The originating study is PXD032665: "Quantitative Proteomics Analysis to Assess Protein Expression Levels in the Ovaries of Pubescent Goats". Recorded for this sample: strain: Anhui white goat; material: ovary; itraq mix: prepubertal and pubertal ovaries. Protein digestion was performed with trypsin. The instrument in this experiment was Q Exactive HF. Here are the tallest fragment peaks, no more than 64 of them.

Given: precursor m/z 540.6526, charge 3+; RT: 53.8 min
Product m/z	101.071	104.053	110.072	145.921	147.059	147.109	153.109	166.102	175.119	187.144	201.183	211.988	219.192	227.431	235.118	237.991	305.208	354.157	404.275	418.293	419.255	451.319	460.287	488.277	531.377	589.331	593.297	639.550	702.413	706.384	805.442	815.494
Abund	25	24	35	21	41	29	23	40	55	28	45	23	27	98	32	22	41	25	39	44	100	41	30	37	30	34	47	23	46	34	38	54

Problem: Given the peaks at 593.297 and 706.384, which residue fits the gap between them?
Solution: The distance between the peaks is 113.087, which fits the residue mass of leucine or isoleucine (L/I), 113.084.

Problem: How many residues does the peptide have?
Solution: Its length is 11 residues.

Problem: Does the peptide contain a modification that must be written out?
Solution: Yes. Mods: an iTRAQ 8-plex tag on the N-terminus and propionamide on C2.

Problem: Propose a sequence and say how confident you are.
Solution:
1. [+304.2054]-NC[+71.0371]LVLLEATIR: fairly high, 90%

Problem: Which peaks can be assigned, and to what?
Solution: 175.119: y1; 460.287: y4; 589.331: y5; 702.413: y6; 815.494: y7; 419.255: b1; 593.297: b2; 706.384: b3; 805.442: b4

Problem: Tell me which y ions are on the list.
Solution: y1, y4, y5, y6 and y7.

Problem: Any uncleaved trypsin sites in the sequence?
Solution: Count: 0.

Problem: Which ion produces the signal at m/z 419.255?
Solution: At m/z 419.255 the ion is b1, which denotes the first residue (N), charge 1+.